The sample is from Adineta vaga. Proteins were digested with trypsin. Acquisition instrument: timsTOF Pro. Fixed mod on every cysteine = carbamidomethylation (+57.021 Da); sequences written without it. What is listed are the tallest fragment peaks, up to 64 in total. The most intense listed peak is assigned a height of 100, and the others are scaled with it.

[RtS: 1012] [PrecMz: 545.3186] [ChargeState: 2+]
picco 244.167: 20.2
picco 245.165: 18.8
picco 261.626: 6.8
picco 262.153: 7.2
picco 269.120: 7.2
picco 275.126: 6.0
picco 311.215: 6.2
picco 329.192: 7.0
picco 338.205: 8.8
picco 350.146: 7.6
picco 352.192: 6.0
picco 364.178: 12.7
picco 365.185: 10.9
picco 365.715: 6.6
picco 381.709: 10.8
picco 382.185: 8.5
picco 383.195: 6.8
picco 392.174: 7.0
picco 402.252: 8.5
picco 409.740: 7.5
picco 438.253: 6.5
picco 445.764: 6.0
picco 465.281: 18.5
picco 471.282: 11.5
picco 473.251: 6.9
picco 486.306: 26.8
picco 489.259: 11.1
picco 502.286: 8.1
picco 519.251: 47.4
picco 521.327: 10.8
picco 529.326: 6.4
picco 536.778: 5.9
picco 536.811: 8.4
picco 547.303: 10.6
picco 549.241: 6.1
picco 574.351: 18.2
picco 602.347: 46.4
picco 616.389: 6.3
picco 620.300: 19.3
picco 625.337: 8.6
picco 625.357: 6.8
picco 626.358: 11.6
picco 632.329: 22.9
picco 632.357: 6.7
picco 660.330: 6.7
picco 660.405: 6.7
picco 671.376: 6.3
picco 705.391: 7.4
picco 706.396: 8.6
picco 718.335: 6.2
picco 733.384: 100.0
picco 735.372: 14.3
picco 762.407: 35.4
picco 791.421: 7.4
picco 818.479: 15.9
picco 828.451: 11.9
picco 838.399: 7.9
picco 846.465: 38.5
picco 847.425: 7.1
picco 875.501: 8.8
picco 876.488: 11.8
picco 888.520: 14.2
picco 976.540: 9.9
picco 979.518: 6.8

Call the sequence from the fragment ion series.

The precursor ion (m/z 545.3186, charge 2+) has a neutral mass of 1088.623 Da.

y ladder, starting at 19.018 for water plus a proton, read from the C-terminus:
y2 244.167: +225.149 = a gap that could be K + P
y? 625.357: +381.190 = a stretch that the mass alone does not identify
y? 762.407: +137.050 = H
y? 875.501: +113.094 = L/I
y? 976.540: +101.039 = T
Remaining mass between the last y ion and MH+: 113.09 = L/I

b ladder as read from the N-terminus, with a proton (1.007) as the base:
b? 465.281: +464.274 = a stretch that the mass alone does not identify
b? 602.347: +137.066 = H
b? 733.384: +131.037 = M
b? 846.465: +113.081 = L/I
End of the b ladder to MH+ - H2O: 225.15 = a gap that could be K + P

From these steps alone: LTLHHML{225.149}. Mass does not tell L from I, so L stands for either.

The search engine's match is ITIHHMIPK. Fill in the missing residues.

225.149 = PK (calculated 225.148)
Total: 1088.616 Da calculated, 1088.623 Da from the precursor.

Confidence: 99%
Annotation:
- 244.167: y(2)
- 381.709: y(6)++
- 438.253: y(7)++
- 465.281: b(4)
- 489.259: int TIHH
- 519.251: int IHHM
- 536.811: prec-NH3++
- 574.351: a(5)
- 602.347: b(5)
- 625.357: y(5)
- 705.391: a(6)
- 733.384: b(6)
- 762.407: y(6)
- 818.479: a(7)
- 828.451: b(7)-H2O
- 846.465: b(7)
- 875.501: y(7)
- 976.540: y(8)